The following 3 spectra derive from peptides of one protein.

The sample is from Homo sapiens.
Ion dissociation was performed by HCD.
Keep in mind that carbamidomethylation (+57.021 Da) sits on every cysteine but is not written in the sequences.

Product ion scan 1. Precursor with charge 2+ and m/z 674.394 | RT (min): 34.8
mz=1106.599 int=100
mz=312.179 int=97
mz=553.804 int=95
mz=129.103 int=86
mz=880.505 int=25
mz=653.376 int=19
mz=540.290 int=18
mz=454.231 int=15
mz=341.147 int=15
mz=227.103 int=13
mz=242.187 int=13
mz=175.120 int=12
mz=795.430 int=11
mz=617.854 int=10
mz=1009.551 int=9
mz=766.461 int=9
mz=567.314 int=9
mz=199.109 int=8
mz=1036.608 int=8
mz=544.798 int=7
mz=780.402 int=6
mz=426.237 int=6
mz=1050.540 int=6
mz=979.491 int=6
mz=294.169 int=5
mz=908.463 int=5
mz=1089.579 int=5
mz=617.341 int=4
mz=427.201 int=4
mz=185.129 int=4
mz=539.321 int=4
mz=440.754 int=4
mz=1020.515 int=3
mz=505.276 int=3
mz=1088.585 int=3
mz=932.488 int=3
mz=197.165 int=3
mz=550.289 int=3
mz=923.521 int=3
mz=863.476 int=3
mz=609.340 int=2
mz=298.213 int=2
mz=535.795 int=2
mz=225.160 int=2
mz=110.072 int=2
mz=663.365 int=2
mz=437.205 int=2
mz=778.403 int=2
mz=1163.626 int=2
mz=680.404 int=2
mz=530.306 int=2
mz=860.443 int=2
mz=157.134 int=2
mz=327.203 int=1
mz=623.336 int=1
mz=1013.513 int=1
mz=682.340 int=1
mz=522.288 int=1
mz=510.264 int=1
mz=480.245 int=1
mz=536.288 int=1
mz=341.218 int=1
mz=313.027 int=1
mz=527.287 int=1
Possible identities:
* LKPENLILDHR (confidence 0.99)
Interpreted peaks:
mz=1106.599 int=100 y(9)
mz=312.179 int=97 y(2)
mz=553.804 int=95 y(9)++
mz=129.103 int=86 none
mz=880.505 int=25 y(7)
mz=653.376 int=19 y(5)
mz=540.290 int=18 y(4)
mz=454.231 int=15 internal PENL
mz=341.147 int=15 internal PEN
mz=227.103 int=13 internal PE
mz=242.187 int=13 b(2)
mz=175.120 int=12 y(1)
mz=795.430 int=11 none
mz=617.854 int=10 y(10)++
mz=1009.551 int=9 y(8)
mz=766.461 int=9 y(6)
mz=567.314 int=9 internal PENLI
mz=199.109 int=8 internal PE-CO
mz=1036.608 int=8 b(9)
mz=544.798 int=7 y(9)-H2O++
mz=780.402 int=6 none
mz=426.237 int=6 none
mz=1050.540 int=6 none
mz=979.491 int=6 none
mz=294.169 int=5 y(2)-H2O
mz=908.463 int=5 none
mz=1089.579 int=5 y(9)-NH3
mz=617.341 int=4 none
mz=427.201 int=4 none
mz=185.129 int=4 none
mz=539.321 int=4 none
mz=440.754 int=4 y(7)++
mz=1020.515 int=3 none
mz=505.276 int=3 y(8)++
mz=1088.585 int=3 y(9)-H2O
mz=932.488 int=3 none
mz=197.165 int=3 none
mz=550.289 int=3 none
mz=923.521 int=3 none
mz=863.476 int=3 y(7)-NH3
mz=609.340 int=2 y(10)-NH3++
mz=298.213 int=2 none
mz=535.795 int=2 none
mz=225.160 int=2 b(2)-NH3
mz=110.072 int=2 immonium H
mz=663.365 int=2 none
mz=437.205 int=2 none
mz=778.403 int=2 none
mz=1163.626 int=2 none
mz=680.404 int=2 internal PENLIL
mz=530.306 int=2 none
mz=860.443 int=2 none
mz=157.134 int=2 none
mz=327.203 int=1 none
mz=623.336 int=1 none
mz=1013.513 int=1 none
mz=682.340 int=1 none
mz=522.288 int=1 none
mz=510.264 int=1 none
mz=480.245 int=1 none
mz=536.288 int=1 none
mz=341.218 int=1 internal NLI
mz=313.027 int=1 none
mz=527.287 int=1 none

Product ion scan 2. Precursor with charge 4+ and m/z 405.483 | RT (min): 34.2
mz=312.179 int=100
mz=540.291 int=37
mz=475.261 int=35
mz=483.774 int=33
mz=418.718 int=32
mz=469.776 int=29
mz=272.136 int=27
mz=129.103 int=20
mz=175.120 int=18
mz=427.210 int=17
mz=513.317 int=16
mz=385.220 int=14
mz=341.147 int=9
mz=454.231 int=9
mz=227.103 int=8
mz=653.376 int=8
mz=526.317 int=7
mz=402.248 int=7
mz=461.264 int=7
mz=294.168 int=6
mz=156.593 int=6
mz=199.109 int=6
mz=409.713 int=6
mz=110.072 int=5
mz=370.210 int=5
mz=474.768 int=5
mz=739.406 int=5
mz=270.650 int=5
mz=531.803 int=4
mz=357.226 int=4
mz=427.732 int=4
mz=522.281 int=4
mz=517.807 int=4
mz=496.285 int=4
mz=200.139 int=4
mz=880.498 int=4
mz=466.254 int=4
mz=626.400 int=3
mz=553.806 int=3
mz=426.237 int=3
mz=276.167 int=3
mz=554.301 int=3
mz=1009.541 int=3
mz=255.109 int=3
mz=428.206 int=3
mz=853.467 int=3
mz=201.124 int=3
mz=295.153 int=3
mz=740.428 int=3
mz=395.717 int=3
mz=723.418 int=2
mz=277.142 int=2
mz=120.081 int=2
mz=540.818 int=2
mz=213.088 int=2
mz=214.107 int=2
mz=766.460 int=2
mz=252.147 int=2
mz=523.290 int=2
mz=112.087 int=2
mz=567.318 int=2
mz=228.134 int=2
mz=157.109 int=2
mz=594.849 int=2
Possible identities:
* RDLKPENLILDHR (confidence 0.99)
Interpreted peaks:
mz=312.179 int=100 y(2)
mz=540.291 int=37 y(4)
mz=475.261 int=35 b(8)-NH3++
mz=483.774 int=33 b(8)++
mz=418.718 int=32 b(7)-NH3++
mz=469.776 int=29 none
mz=272.136 int=27 b(2)
mz=129.103 int=20 none
mz=175.120 int=18 y(1)
mz=427.210 int=17 y(3)
mz=513.317 int=16 b(4)
mz=385.220 int=14 b(3)
mz=341.147 int=9 internal PEN
mz=454.231 int=9 internal PENL
mz=227.103 int=8 internal PE
mz=653.376 int=8 y(5)
mz=526.317 int=7 none
mz=402.248 int=7 none
mz=461.264 int=7 none
mz=294.168 int=6 y(2)-H2O
mz=156.593 int=6 y(2)++
mz=199.109 int=6 internal PE-CO
mz=409.713 int=6 none
mz=110.072 int=5 immonium H
mz=370.210 int=5 b(6)++
mz=474.768 int=5 b(8)-H2O++
mz=739.406 int=5 b(6)
mz=270.650 int=5 y(4)++
mz=531.803 int=4 b(9)-NH3++
mz=357.226 int=4 a(3)
mz=427.732 int=4 none
mz=522.281 int=4 y(4)-H2O
mz=517.807 int=4 none
mz=496.285 int=4 b(4)-NH3
mz=200.139 int=4 internal NL-CO
mz=880.498 int=4 y(7)
mz=466.254 int=4 none
mz=626.400 int=3 none
mz=553.806 int=3 y(9)++
mz=426.237 int=3 none
mz=276.167 int=3 none
mz=554.301 int=3 none
mz=1009.541 int=3 y(8)
mz=255.109 int=3 b(2)-NH3
mz=428.206 int=3 none
mz=853.467 int=3 none
mz=201.124 int=3 none
mz=295.153 int=3 y(2)-NH3
mz=740.428 int=3 none
mz=395.717 int=3 none
mz=723.418 int=2 none
mz=277.142 int=2 none
mz=120.081 int=2 none
mz=540.818 int=2 none
mz=213.088 int=2 none
mz=214.107 int=2 y(3)++
mz=766.460 int=2 y(6)
mz=252.147 int=2 none
mz=523.290 int=2 none
mz=112.087 int=2 immonium R-NH3
mz=567.318 int=2 internal PENLI
mz=228.134 int=2 internal NL
mz=157.109 int=2 y(1)-H2O
mz=594.849 int=2 none

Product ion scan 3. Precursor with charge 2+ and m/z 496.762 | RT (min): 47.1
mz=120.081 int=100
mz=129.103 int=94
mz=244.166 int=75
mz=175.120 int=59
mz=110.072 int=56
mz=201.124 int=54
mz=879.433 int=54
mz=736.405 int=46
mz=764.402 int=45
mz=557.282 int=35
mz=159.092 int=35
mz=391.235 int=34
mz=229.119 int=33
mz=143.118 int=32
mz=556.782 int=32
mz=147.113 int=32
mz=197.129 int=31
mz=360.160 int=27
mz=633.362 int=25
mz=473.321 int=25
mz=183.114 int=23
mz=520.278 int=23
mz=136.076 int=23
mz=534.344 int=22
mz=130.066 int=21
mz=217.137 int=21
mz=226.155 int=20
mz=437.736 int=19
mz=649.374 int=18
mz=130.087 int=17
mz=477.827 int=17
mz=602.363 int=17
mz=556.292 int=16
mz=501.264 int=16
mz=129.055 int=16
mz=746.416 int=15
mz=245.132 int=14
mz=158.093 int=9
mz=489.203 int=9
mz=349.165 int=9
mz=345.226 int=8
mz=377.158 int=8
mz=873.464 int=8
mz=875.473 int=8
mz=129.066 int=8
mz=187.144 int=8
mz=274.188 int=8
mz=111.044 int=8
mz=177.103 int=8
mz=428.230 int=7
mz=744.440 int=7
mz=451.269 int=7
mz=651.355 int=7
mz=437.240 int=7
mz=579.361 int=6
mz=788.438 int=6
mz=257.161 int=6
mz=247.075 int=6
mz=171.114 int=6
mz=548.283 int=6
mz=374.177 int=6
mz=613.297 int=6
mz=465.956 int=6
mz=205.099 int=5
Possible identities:
* IDMIEFPK (confidence 0.99)
Interpreted peaks:
mz=120.081 int=100 immonium F
mz=129.103 int=94 y(1)-H2O
mz=244.166 int=75 y(2)
mz=175.120 int=59 none
mz=110.072 int=56 none
mz=201.124 int=54 a(2)
mz=879.433 int=54 y(7)
mz=736.405 int=46 none
mz=764.402 int=45 y(6)
mz=557.282 int=35 none
mz=159.092 int=35 none
mz=391.235 int=34 y(3)
mz=229.119 int=33 b(2)
mz=143.118 int=32 none
mz=556.782 int=32 none
mz=147.113 int=32 y(1)
mz=197.129 int=31 none
mz=360.160 int=27 b(3)
mz=633.362 int=25 y(5)
mz=473.321 int=25 none
mz=183.114 int=23 none
mz=520.278 int=23 y(4)
mz=136.076 int=23 none
mz=534.344 int=22 none
mz=130.066 int=21 none
mz=217.137 int=21 none
mz=226.155 int=20 y(2)-H2O
mz=437.736 int=19 none
mz=649.374 int=18 none
mz=130.087 int=17 y(1)-NH3
mz=477.827 int=17 none
mz=602.363 int=17 none
mz=556.292 int=16 none
mz=501.264 int=16 none
mz=129.055 int=16 none
mz=746.416 int=15 none
mz=245.132 int=14 none
mz=158.093 int=9 none
mz=489.203 int=9 internal DMIE
mz=349.165 int=9 none
mz=345.226 int=8 none
mz=377.158 int=8 none
mz=873.464 int=8 none
mz=875.473 int=8 none
mz=129.066 int=8 none
mz=187.144 int=8 none
mz=274.188 int=8 none
mz=111.044 int=8 none
mz=177.103 int=8 none
mz=428.230 int=7 none
mz=744.440 int=7 none
mz=451.269 int=7 none
mz=651.355 int=7 none
mz=437.240 int=7 none
mz=579.361 int=6 none
mz=788.438 int=6 none
mz=257.161 int=6 none
mz=247.075 int=6 none
mz=171.114 int=6 none
mz=548.283 int=6 none
mz=374.177 int=6 internal MIE
mz=613.297 int=6 none
mz=465.956 int=6 none
mz=205.099 int=5 none

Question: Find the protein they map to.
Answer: cGMP-dependent protein kinase 1 (PRKG1, Q13976).

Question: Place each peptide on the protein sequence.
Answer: RDLKPENLILDHR (483-495), LKPENLILDHR (485-495), IDMIEFPK (574-581).

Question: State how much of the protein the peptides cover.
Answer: 21 of 671 amino acid residues (3%).